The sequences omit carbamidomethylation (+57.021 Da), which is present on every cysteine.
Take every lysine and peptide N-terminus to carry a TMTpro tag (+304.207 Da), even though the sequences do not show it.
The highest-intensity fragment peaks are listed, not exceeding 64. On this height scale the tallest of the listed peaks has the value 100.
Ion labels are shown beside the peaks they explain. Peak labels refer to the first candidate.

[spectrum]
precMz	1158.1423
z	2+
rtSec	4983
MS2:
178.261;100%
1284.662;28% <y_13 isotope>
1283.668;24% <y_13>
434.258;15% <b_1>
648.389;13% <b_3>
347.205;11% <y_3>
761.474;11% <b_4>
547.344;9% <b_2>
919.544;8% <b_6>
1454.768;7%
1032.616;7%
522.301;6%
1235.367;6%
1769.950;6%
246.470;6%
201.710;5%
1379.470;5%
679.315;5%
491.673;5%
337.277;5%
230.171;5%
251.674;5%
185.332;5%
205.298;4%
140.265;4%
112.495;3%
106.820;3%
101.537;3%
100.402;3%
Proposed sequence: ELTITGLPPAVTVAEGDTAR
Conf.: probable
Lower-ranked matches: nothing close
Error: -0.2 ppm; Species: Mus musculus; Observed mass: 2314.270 Da; Stretches of unproven order: T5-G6, P8-D17, T18-R20

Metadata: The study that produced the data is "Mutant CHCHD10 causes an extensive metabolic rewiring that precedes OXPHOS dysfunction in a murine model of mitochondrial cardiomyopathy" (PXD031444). The sample was prepared from Mus musculus. Protein digestion was performed with trypsin. Fragment spectra were generated by HCD and measured on Orbitrap Fusion Lumos.